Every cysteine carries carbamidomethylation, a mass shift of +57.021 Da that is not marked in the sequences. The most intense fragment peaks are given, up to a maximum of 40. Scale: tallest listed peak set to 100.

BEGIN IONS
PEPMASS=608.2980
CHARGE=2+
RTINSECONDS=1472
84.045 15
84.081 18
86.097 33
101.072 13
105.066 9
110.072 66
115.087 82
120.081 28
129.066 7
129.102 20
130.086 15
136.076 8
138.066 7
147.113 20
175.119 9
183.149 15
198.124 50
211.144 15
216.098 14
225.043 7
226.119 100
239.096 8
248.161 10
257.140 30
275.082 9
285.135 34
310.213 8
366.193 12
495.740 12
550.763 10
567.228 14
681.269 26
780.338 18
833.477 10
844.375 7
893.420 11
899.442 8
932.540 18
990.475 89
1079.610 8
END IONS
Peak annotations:
ion	m/z
imm(E-H2O)	84.045
imm(K-NH3)	84.081
imm(L/I)	86.097
imm(Q)	101.072
y1-H2O	129.102
y1-NH3	130.086
y1	147.113
int. PL-CO	183.149
a2	198.124
int. PL	211.144
b2	226.119
int. NC	275.082
int. PLV	310.213
y8++	495.740
y9-H2O++	550.763
y4	567.228
y5	681.269
y6	780.338
y7	893.420
y8	990.475
First choice: PQPLVNCMEK
Assignment confidence: high
PTMs: only the fixed ones | Chemical formula: C51H86N14O16S2 | Monoisotopic mass: 1214.5788 Da | Cleavages seen: 6 of 9 | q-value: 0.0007 | Observed mass: 1214.581 Da | Residues the ladder does not order: P1-Q2, C7-E9

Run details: The peptides result from digestion with trypsin. Precursor fragmentation: HCD.